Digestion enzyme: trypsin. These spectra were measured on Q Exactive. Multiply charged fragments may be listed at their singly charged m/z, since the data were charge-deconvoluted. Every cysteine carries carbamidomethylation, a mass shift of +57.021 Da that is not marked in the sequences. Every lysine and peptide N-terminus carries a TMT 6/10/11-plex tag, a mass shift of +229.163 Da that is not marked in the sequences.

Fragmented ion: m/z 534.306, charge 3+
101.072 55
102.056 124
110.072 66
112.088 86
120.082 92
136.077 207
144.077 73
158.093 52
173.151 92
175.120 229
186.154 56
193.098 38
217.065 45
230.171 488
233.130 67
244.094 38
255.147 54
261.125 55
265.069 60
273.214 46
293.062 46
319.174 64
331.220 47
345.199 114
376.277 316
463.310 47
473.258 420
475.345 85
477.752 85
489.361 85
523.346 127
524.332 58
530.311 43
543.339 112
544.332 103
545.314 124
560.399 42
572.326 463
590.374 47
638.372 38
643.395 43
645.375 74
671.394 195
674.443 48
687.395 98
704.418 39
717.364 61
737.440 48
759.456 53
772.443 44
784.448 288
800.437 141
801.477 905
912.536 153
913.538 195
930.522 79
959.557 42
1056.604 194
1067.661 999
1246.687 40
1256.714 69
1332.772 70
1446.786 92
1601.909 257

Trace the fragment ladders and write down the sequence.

Precursor: m/z 534.306; charge: 3+; neutral mass: 1599.896 Da.

For the y series, read from the C-terminus and start from water plus a proton (19.018):
y1 175.120: +156.102 = R
y 704.418: +529.298 = a stretch of undetermined residues
y 801.477: +97.059 = P
y 930.522: +129.045 = E
y 1256.714: +326.192 = a stretch of undetermined residues
Spacing between the final y ion and MH+: 344.19 = D with the terminal +229.16

b ladder as read from the N-terminus, with a proton (1.007) as the base:
b1 345.199: +344.192 = D with the terminal +229.16
b2 473.258: +128.059 = Q
b3 572.326: +99.068 = V
b4 671.394: +99.068 = V
b5 800.437: +129.043 = E

Combined: DQVVEP[529.298]R. These steps give only the mass of each gap.

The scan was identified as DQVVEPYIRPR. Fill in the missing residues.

The gap of 529.298 is YIRP, calculated 529.301.
Peptide mass: 1599.894 Da (calculated).

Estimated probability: 99%
Peak assignments:
m/z 175.120: y_1
m/z 704.418: y_5
m/z 801.477: y_6
m/z 930.522: y_7
m/z 1256.714: y_10
m/z 345.199: b_1
m/z 473.258: b_2
m/z 572.326: b_3
m/z 671.394: b_4
m/z 800.437: b_5
m/z 158.093: y_1-NH3
m/z 255.147: y_2-NH3
m/z 523.346: y_4-H2O
m/z 524.332: y_4-NH3
m/z 687.395: y_5-NH3
m/z 784.448: y_6-NH3
m/z 544.332: a_3
m/z 772.443: a_5
m/z 233.130: internal PY-CO
m/z 261.125: internal PY
m/z 530.311: internal PYIR
m/z 101.072: Q immonium
m/z 102.056: E immonium
m/z 112.088: R-NH3 immonium
m/z 136.077: Y immonium
m/z 230.171: tag ion